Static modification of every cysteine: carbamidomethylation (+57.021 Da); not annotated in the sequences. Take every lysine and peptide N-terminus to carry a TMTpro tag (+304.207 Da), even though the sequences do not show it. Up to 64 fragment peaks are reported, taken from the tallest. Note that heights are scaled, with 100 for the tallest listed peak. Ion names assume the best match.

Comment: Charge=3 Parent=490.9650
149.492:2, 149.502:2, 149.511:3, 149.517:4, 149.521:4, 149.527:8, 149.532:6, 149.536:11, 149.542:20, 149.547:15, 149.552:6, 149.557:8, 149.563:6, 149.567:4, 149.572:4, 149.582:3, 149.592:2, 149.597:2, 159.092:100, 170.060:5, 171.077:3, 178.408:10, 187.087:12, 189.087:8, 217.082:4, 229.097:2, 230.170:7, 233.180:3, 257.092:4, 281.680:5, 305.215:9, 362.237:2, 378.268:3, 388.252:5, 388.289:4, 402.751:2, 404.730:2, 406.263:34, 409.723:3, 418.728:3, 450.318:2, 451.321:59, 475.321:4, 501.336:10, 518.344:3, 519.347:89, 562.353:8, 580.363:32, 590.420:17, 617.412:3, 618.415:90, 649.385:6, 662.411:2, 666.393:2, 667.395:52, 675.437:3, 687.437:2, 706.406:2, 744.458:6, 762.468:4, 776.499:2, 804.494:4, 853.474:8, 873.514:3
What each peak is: [(451.321, "y1 +K"), (580.363, "y2 +E"), (667.395, "y3 +S"), (853.474, "y4 +W"), (406.263, "b1 +T"), (519.347, "b2 +L"), (618.415, "b3 +V"), (804.494, "b4 +W"), (562.353, "y2-H2O"), (281.680, "y2-H2O^2"), (649.385, "y3-H2O"), (418.728, "y4-NH3^2"), (501.336, "b2-H2O"), (873.514, "b5-H2O"), (378.268, "a1"), (590.420, "a3"), (776.499, "a4"), (189.087, "int SE-CO"), (217.082, "int SE"), (159.092, "imm. W"), (305.215, "intact tag")]
Peptide matches:
#1 TLVWSEK (0.99)
Modified residues: only the fixed ones; Formula: C56[13C]14H113N11[15N]4O18; Mass error: -0.5 ppm; Explained intensity: 72%; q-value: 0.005; Protein: Leukotriene A-4 hydrolase (LTA4H, P09960); Precursor neutral mass: 1469.873 Da; Residues whose order the peaks leave open: none

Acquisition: The sample was taken from Homo sapiens. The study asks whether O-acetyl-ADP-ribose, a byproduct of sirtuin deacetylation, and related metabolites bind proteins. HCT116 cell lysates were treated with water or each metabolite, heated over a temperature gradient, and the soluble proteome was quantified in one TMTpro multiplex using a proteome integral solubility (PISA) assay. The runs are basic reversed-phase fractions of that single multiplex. The digestion used trypsin. MS instrument: Orbitrap Fusion Lumos | fragmentation: HCD.